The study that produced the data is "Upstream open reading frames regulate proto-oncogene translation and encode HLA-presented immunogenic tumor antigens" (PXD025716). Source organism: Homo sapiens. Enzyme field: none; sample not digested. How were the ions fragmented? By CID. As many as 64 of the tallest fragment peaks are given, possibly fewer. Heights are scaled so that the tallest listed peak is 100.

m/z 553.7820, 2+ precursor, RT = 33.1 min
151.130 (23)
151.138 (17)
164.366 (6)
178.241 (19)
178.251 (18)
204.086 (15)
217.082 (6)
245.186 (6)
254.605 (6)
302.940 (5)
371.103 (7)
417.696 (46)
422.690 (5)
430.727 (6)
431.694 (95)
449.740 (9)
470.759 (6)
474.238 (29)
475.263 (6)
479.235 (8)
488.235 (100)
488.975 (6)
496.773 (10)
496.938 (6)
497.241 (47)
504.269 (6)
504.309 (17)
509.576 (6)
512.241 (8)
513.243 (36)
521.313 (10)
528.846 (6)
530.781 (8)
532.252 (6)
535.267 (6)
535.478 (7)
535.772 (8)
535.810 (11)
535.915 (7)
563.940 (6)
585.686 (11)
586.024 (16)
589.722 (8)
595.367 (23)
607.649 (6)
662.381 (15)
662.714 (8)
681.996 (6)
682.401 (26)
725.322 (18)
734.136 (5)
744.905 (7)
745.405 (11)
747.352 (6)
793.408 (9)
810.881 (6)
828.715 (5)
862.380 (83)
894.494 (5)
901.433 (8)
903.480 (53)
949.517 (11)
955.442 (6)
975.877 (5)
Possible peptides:
- (pyro)-QPSESGRHLL, very strong, 98%
PTMs: cyclisation to pyroglutamate on the N-terminus; Molecular formula: C47H75N15O16; Precursor mass error: -2.0 ppm; Matched intensity: 37%; Cleavages seen: 6 of 9; Organism: Homo sapiens
Peak labels: y2 at 245.186, y5 at 595.367, y6 at 682.401, y8++ at 449.740, b7 at 725.322, b8 at 862.380, b8++ at 431.694, b9++ at 488.235, b8-H2O++ at 422.690, b9-H2O++ at 479.235